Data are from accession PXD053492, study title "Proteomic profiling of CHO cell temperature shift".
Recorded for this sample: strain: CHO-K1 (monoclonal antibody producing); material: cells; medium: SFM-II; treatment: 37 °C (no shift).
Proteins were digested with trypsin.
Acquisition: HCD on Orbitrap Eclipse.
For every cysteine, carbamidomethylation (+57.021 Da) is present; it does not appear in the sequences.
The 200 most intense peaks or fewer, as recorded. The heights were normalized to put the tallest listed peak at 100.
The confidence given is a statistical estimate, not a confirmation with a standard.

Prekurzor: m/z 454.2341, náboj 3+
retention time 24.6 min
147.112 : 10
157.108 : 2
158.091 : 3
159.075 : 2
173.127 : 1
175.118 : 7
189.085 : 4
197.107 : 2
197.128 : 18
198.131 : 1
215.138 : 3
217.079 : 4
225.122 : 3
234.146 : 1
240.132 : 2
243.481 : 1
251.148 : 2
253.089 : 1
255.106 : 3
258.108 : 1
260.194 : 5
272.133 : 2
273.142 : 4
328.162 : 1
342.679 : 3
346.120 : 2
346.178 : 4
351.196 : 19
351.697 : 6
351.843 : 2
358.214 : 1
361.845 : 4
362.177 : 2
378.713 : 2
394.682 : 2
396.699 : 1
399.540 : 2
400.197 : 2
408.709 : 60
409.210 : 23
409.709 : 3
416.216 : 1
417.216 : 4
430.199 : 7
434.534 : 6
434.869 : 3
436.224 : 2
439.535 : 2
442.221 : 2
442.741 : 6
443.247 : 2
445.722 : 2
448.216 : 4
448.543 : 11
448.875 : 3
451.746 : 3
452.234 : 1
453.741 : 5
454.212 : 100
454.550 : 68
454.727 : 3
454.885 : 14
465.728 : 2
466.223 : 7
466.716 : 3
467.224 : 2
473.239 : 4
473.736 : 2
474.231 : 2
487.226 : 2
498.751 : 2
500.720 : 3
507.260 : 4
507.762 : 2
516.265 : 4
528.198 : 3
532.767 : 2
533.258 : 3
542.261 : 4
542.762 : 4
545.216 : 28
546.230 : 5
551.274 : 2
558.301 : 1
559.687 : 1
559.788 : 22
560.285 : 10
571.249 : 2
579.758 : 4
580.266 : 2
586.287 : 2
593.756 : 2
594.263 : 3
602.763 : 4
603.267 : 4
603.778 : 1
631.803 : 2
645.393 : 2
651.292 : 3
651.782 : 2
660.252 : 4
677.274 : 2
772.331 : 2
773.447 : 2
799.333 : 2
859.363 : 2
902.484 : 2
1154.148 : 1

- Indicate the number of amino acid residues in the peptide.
  It has 11 residues.

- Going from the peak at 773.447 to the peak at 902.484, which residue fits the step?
  With a residue mass of 129.043, glutamate (E) matches the gap of 129.037.

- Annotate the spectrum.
  y1 147.112; y2 260.194; y5 645.393; y6 773.447; y7 902.484; y7++ 451.746; y8++ 516.265; y9++ 559.788; y6-NH3++ 378.713; y7-H2O++ 442.741; y8-H2O++ 507.260; y9-NH3++ 551.274; b2-H2O 225.122; a2 215.138; y7-H2O++ iso1 443.247; y8-H2O++ iso1 507.762; y9++ iso1 560.285

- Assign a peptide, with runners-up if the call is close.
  {"ELSEEQKQEIK": "99%"}